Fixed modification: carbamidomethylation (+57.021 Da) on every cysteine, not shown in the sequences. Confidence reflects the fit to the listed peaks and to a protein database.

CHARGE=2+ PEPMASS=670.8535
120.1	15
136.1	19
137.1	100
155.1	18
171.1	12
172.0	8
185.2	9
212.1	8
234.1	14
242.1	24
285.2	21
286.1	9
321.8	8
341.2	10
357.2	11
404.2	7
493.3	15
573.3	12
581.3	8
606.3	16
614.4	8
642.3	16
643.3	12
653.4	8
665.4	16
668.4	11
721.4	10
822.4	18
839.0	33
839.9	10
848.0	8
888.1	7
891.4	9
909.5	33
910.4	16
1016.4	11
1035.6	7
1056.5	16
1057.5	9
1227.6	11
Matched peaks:
120.1 → imm F
137.1 → y1-H2O
155.1 → y1
171.1 → b2
242.1 → y2
285.2 → b3
357.2 → y3
404.2 → a4
493.3 → y4
606.3 → y5
614.4 → y11 2+
721.4 → y6
822.4 → y7
891.4 → y8-H2O
909.5 → y8
910.4 → y8 isotope
1056.5 → y9
1057.5 → y9 isotope
1227.6 → y11
Rank 1: IGNFSTDIK[+8.0142]DSK[+8.0142] (0.99)
Modified residues: a heavy SILAC label on K9 and a heavy SILAC label on K12 | Formula: C45[13C]12H93N11[15N]4O21 | Monoisotopic mass: 1339.6954 Da | Explained intensity: 60% | Bond coverage: 11 of 11 | Protein match: Plastin-2 (LCP1, P13796) | Organism: Homo sapiens | Residues the ladder does not order: none

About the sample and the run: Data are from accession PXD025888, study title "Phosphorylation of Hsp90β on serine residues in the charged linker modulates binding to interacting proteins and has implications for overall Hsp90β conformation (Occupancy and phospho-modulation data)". The sample was obtained from Homo sapiens. Measurements were performed with Orbitrap Fusion as the instrument. Fragment masses are of low resolution, good to about 0.5 m/z.